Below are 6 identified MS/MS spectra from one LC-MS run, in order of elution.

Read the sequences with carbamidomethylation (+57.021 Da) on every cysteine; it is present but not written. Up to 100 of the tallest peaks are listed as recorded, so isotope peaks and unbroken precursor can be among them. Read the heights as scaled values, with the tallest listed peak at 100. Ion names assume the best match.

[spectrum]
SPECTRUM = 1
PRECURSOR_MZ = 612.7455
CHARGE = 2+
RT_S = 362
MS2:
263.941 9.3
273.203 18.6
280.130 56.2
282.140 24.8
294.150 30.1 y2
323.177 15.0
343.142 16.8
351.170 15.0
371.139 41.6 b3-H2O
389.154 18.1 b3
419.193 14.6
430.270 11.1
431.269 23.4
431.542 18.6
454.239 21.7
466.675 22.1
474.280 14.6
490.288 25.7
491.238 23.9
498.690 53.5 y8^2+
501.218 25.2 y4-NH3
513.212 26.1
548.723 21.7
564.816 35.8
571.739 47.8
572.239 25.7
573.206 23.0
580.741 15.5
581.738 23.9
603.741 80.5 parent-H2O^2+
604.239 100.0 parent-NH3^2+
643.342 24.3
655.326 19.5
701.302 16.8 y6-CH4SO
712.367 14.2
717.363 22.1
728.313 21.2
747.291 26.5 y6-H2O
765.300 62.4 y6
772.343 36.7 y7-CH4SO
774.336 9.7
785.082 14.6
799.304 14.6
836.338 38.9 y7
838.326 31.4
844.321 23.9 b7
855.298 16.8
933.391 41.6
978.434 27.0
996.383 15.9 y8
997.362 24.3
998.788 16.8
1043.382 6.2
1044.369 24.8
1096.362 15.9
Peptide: EVCASCHSM[+15.9949]K [99%]
Modified residues: oxidation on M9; Monoisotopic mass: 1223.4733 Da; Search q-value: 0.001

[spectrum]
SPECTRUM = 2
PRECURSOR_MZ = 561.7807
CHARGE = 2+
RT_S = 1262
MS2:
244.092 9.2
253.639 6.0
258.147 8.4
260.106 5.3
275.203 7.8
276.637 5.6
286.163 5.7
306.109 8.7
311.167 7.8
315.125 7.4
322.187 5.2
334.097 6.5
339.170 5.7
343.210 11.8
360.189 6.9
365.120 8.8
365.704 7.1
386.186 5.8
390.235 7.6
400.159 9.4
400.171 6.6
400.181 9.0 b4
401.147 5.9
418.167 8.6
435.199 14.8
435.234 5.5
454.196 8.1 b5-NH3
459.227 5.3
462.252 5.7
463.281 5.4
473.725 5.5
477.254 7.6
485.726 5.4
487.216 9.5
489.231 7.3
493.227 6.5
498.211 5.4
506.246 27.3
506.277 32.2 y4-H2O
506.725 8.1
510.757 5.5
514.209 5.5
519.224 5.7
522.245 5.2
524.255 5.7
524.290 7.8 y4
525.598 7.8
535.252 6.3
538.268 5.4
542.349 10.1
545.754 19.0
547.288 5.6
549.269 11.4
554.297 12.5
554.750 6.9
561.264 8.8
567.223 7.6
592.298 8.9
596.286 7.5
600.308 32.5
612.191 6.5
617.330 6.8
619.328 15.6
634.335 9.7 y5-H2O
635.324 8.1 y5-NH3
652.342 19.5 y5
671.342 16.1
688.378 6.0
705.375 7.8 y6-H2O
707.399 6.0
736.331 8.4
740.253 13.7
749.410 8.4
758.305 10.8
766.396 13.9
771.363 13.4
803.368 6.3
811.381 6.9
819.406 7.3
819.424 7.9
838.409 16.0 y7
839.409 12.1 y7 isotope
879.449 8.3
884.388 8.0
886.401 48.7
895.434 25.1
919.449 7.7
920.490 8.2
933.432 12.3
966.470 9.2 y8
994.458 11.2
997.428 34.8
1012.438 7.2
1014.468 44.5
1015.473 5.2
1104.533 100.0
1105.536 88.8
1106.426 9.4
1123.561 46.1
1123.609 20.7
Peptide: GVQDAQTFTR [90%]
Modified residues: none; Monoisotopic mass: 1121.5465 Da; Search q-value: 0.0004

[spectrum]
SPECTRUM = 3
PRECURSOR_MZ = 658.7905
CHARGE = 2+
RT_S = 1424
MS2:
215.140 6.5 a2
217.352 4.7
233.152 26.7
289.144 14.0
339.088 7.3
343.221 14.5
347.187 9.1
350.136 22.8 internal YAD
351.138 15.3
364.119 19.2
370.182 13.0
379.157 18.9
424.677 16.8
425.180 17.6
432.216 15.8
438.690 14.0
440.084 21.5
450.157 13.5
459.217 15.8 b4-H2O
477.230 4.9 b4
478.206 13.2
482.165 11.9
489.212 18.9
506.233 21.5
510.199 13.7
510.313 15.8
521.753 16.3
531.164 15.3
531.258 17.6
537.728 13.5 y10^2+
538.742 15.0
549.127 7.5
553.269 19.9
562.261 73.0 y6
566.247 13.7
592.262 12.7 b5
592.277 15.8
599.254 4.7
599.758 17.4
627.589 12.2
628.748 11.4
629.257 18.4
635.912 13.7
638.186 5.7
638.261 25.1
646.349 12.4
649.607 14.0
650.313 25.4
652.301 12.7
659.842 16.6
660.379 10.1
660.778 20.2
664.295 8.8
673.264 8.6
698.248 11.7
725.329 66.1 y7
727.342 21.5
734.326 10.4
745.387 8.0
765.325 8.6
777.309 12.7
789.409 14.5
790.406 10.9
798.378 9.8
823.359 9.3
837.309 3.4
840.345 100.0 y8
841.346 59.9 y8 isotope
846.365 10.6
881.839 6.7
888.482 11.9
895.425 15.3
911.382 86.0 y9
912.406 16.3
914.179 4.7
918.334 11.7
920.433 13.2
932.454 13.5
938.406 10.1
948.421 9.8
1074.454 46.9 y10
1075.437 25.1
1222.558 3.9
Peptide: EIYADYGSADGR [90%]
Modified residues: none; Monoisotopic mass: 1315.5681 Da; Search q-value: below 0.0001

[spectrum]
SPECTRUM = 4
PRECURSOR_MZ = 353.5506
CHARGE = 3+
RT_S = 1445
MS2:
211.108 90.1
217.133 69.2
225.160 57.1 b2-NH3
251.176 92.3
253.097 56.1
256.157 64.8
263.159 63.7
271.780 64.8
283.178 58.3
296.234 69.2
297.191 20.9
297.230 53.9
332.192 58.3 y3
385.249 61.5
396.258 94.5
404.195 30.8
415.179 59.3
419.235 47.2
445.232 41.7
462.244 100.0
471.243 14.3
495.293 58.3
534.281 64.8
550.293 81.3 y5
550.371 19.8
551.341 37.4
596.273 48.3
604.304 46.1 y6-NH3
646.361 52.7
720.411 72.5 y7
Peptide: LKPVAAFNAK [90%]
Modified residues: none; Monoisotopic mass: 1057.6284 Da; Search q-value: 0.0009

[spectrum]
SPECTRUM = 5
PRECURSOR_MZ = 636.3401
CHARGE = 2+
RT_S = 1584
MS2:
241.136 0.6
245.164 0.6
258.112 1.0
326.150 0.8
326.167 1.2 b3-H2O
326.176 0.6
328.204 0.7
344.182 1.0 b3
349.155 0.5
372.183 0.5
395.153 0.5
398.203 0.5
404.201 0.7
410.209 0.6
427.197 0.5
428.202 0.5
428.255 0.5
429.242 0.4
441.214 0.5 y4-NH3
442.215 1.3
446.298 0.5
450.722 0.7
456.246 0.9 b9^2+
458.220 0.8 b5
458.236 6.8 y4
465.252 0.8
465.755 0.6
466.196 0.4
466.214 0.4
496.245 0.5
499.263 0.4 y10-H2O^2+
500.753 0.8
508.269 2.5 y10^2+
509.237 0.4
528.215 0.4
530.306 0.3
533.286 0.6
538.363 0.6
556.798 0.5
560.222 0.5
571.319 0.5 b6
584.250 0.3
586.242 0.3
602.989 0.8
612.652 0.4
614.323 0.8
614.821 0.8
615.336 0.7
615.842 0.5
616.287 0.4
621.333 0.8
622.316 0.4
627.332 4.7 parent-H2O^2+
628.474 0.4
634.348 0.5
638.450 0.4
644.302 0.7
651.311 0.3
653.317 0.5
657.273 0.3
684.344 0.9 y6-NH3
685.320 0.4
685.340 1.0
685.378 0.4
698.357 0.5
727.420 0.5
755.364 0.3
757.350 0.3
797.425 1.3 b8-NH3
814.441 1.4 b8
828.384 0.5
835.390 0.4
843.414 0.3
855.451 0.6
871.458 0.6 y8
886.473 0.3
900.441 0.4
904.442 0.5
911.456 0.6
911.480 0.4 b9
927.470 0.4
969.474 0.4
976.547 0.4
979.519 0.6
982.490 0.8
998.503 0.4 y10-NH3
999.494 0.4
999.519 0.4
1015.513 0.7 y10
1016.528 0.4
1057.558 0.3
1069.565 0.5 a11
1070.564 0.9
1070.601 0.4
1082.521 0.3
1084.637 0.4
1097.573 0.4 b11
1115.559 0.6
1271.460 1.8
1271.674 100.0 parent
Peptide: [+42.0106]-TLSGGLSRPGER [90%]
Modified residues: acetylation on the N-terminus; Monoisotopic mass: 1270.6630 Da; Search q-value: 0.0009

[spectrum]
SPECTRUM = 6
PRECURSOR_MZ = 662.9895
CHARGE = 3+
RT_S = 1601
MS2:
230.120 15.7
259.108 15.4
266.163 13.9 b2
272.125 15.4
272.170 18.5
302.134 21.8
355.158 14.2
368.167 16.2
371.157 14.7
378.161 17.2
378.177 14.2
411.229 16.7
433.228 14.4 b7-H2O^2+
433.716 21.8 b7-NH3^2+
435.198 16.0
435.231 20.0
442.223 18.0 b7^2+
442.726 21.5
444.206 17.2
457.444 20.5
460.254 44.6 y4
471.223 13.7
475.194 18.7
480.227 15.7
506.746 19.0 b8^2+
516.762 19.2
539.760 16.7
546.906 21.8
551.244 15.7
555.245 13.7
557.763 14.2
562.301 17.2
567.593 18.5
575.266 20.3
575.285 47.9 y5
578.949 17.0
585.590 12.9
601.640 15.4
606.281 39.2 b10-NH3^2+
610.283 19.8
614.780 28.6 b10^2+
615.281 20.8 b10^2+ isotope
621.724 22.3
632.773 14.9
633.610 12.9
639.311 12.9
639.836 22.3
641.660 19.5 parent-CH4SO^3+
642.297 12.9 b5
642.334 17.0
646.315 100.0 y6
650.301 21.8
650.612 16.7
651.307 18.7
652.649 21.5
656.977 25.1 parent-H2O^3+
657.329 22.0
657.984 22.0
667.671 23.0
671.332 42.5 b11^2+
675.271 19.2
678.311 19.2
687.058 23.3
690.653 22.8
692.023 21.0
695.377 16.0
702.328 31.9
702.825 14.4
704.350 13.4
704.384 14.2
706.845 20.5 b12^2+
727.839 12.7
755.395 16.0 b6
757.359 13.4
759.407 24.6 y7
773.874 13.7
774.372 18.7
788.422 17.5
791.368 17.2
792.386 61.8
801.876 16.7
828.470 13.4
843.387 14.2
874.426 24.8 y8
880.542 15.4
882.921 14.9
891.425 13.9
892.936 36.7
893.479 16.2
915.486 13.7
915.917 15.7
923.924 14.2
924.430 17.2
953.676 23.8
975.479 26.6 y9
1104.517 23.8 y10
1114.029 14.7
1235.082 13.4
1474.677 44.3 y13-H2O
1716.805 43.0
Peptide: KHQTM[+15.9949]IQETDLADIDGR [99%]
Modified residues: oxidation on M5; Monoisotopic mass: 1985.9477 Da; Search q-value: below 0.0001

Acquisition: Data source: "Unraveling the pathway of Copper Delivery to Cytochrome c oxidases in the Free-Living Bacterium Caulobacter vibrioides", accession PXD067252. The sample was prepared from Caulobacter vibrioides NA1000. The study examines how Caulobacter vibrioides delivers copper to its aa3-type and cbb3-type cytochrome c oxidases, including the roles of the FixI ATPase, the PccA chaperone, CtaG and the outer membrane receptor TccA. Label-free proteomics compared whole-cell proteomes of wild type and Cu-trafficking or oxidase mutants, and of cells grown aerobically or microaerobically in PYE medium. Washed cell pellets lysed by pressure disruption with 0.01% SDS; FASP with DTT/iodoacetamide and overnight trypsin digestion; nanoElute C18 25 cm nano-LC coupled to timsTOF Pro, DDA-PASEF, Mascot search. Conditions of this sample: strain: NA1000; material: whole cells. Cleaved with trypsin. MS/MS acquired on timsTOF Pro.